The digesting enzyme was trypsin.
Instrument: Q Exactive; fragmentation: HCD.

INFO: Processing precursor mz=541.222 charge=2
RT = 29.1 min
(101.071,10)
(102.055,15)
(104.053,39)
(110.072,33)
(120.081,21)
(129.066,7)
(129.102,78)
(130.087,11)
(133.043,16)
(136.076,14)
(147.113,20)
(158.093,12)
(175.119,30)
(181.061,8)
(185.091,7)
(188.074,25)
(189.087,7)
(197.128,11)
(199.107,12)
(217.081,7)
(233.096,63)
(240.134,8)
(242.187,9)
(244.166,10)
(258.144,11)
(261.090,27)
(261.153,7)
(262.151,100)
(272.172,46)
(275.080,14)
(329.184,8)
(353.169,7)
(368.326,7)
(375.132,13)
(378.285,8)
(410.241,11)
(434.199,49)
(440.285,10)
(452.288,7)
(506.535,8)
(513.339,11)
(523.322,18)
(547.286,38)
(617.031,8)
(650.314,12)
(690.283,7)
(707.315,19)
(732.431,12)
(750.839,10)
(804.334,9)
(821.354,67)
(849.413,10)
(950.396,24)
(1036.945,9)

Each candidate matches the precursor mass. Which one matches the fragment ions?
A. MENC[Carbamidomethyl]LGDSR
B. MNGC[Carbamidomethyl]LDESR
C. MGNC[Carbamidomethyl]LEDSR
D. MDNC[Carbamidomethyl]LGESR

Option A.

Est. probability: 99%
What each peak is:
imm(E) 102.055
imm(M) 104.053
imm(C(cam)) 133.043
y1-NH3+ 158.093
y1+ 175.119
a2+ 233.096
b2+ 261.090
y2+ 262.151
internal NC[Carbamidomethyl] 275.080
b3+ 375.132
y4+ 434.199
y5+ 547.286
y6-NH3+ 690.283
y6+ 707.315
y7-NH3+ 804.334
y7+ 821.354
y8+ 950.396